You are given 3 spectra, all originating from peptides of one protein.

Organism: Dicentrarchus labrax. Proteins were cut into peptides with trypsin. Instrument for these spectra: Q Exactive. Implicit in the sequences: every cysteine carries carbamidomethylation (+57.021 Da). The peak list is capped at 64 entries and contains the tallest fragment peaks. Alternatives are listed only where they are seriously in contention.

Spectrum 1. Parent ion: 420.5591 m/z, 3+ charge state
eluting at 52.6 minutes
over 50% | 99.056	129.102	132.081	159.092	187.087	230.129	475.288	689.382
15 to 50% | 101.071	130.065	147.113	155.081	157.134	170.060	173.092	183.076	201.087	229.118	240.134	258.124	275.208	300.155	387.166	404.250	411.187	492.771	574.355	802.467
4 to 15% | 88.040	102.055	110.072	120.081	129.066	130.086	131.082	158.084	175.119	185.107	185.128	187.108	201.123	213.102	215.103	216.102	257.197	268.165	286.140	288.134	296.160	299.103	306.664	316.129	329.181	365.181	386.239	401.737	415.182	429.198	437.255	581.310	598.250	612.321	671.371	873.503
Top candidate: AWEALDVAEKK
Confidence: 99%
Assignments: 88.040 (Imm-D), 102.055 (Imm-E), 129.102 (y1-H2O), 130.086 (y1-NH3), 147.113 (y1), 159.092 (Imm-W), 230.129 (a2), 257.197 (y2-H2O), 258.124 (b2), 275.208 (y2), 286.140 (internal-DVA), 300.155 (internal-ALD), 329.181 (internal-AEK), 386.239 (y3-H2O), 387.166 (b3), 401.737 (y7²⁺), 404.250 (y3), 415.182 (internal-DVAE), 429.198 (internal-EALD), 437.255 (y8²⁺), 475.288 (y4), 492.771 (y9-H2O²⁺), 574.355 (y5), 671.371 (y6-H2O), 689.382 (y6), 802.467 (y7), 873.503 (y8)

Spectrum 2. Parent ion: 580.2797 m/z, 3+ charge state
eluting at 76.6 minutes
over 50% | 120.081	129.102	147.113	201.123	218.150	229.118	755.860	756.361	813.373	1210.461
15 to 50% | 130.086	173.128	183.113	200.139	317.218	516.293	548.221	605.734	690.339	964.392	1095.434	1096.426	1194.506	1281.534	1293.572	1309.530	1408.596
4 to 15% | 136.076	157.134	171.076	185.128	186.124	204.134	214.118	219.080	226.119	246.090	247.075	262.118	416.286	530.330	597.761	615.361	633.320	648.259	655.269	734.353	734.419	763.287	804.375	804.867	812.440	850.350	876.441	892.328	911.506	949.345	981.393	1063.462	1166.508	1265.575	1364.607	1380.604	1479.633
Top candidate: IDMNMRDEGFNVVAK
Confidence: 99%
Assignments: 120.081 (Imm-F), 129.102 (y1-H2O), 130.086 (y1-NH3), 147.113 (y1), 186.124 (internal-NV-CO), 200.139 (y2-H2O), 201.123 (a2), 214.118 (internal-NV), 218.150 (y2), 219.080 (internal-DM-CO), 229.118 (b2), 246.090 (internal-MN), 247.075 (internal-DM), 262.118 (internal-FN), 317.218 (y3), 416.286 (y4), 530.330 (y5), 633.320 (y11²⁺), 690.339 (y12²⁺), 734.419 (y7), 755.860 (y13²⁺), 756.361 (y13²⁺ isotope), 804.375 (y14-H2O²⁺), 804.867 (y14-NH3²⁺), 813.373 (y14²⁺)

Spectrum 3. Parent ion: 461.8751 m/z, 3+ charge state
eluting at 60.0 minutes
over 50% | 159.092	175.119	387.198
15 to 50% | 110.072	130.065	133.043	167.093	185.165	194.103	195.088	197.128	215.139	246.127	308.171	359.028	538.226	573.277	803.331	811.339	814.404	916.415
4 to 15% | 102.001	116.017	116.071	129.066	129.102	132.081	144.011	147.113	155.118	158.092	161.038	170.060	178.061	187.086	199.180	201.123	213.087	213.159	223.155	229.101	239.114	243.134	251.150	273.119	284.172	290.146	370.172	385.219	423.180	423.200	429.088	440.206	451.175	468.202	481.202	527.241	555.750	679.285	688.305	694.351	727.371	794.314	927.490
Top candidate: CLGHLDDWPDR
Confidence: 99%
Assignments: 110.072 (Imm-H), 133.043 (a1), 158.092 (y1-NH3), 159.092 (Imm-W), 167.093 (internal-GH-CO), 175.119 (y1), 194.103 (y3²⁺), 195.088 (internal-GH), 213.087 (internal-PD), 223.155 (internal-HL-CO), 246.127 (a2), 251.150 (internal-HL), 273.119 (y2-NH3), 290.146 (y2), 308.171 (internal-LGH), 370.172 (y3-NH3), 387.198 (y3), 423.200 (internal-GHLD), 440.206 (a4), 468.202 (b4), 481.202 (internal-HLDD), 527.241 (y8²⁺), 555.750 (y9²⁺), 573.277 (y4), 688.305 (y5), 803.331 (y6), 811.339 (b7), 916.415 (y7)

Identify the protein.
Glycogen debranching enzyme (agla, A0A8C4DB78).